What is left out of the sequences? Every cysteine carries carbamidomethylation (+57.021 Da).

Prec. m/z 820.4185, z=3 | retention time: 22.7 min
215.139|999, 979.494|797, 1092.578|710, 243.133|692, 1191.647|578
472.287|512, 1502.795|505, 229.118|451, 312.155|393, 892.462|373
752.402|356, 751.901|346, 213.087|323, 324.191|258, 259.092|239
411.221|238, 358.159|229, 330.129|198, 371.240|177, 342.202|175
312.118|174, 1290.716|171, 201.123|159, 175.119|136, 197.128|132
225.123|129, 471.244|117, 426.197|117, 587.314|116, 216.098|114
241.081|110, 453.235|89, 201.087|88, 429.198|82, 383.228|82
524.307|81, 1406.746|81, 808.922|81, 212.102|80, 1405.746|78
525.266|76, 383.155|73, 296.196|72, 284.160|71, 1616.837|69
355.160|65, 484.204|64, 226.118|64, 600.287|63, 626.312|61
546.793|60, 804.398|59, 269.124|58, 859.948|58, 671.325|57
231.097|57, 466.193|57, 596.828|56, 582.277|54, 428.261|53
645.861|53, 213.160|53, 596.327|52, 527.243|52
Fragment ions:
y1	175.12
y3	371.24
y4	472.29
y5	587.31
y8	892.46
y9	979.49
y10	1092.58
y10(2+)	546.79
y11	1191.65
y11(2+)	596.33
y12	1290.72
y12(2+)	645.86
y13	1405.75
y14	1502.80
y14(2+)	751.90
y15	1616.84
y15(2+)	808.92
b2	243.13
b3	342.20
b4	471.24
b5	600.29
b6	671.33
y7-17	804.40
b2-18	225.12
b3-18	324.19
b4-18	453.24
b5-18	582.28
a2	215.14
int(PV)	197.13
int(EA)	201.09
int(LS)	201.12
int(NP)	212.10
int(PD)	213.09
int(IV)	213.16
int(TN)	216.10
int(VE)	229.12
int(EE-28)	231.10
int(EE-18)	241.08
int(EE)	259.09
int(EEA-18)	312.12
int(PDV)	312.16
int(EEA)	330.13
int(VEE)	358.16
int(PDVV)	411.22
int(NPDV)	426.20
int(VEEA)	429.20
int(PDVVL)	524.31
y11(2+) 13C	596.83
y14(2+) 13C	752.40
y13 13C	1406.75
Possible sequences:
* EIVEEAATNPDVVLSAPHDTPVR	0.99
Modifications: none
Molecular formula: C106H171N29O38
Error: -0.1 ppm
Bonds covered: 17 of 22
Measured neutral mass: 2458.234 Da
Residues whose order the peaks leave open: E1-I2, A7-T8, A16-H18, P21-V22

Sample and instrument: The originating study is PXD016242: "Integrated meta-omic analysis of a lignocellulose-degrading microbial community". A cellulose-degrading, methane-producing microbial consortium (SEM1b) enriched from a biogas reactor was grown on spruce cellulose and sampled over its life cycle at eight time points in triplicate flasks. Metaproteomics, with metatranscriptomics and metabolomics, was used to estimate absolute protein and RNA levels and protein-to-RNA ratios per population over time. Sample details: organism: SEM1b microbial consortium (Ruminiclostridium thermocellum, Coprothermobacter proteolyticus, Methanothermobacter thermautotrophicus and others); material: cells from culture; medium: spruce cellulose medium; time: 18 h. The proteins were cleaved with trypsin. For these measurements the instrument was Q Exactive and fragmentation was done by HCD.